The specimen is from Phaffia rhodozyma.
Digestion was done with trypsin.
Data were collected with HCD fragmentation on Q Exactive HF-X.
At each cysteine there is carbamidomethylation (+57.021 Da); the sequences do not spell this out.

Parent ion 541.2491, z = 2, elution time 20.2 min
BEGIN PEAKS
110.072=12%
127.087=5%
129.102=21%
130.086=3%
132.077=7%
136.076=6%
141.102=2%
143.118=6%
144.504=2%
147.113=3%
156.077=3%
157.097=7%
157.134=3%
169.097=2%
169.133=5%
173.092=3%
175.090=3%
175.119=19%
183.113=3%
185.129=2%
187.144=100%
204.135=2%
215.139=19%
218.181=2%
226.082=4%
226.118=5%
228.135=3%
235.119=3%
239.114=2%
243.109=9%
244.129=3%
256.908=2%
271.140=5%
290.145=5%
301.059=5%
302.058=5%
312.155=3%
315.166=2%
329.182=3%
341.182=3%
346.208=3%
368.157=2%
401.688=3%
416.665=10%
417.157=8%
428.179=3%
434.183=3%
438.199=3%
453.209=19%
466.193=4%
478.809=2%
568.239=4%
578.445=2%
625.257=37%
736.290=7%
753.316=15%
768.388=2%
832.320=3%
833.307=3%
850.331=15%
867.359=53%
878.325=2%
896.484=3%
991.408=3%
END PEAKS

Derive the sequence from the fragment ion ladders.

For the precursor at m/z 541.2491 in charge state 2+, the neutral mass is 1080.484 Da.

Starting from water plus a proton (19.018), the y series reads from the C-terminus:
y1 175.119: +156.101 = R
y2 290.145: +115.026 = D
y3 453.209: +163.064 = Y
y4 568.239: +115.030 = D
y5 625.257: +57.018 = G
y6 753.316: +128.059 = Q
y7 867.359: +114.043 = N
Spacing between the final y ion and MH+: 214.13 = possibly L/I + T (order not shown)

b-ion ladder, read starting at the N-terminus, from a single proton (1.007):
b2 215.139: +214.132 = possibly L/I + T (order not shown)
b3 329.182: +114.043 = N

Partial sequence: (214.132 Da)NQGDYDR.

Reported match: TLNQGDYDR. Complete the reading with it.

The gap of 214.132 is TL, calculated 214.132.
Whole peptide: calculated 1080.484 Da, measured 1080.484.

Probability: 99%
Fragment ions: 136.08 -> imm. Y, 175.12 -> y1, 187.14 -> a2, 215.14 -> b2, 228.14 -> internal LN, 243.11 -> internal NQ, 290.15 -> y2, 312.16 -> b3-NH3, 329.18 -> b3, 368.16 -> y6-H2O 2+, 434.18 -> y7 2+, 453.21 -> y3, 568.24 -> y4, 625.26 -> y5, 736.29 -> y6-NH3, 753.32 -> y6, 850.33 -> y7-NH3, 867.36 -> y7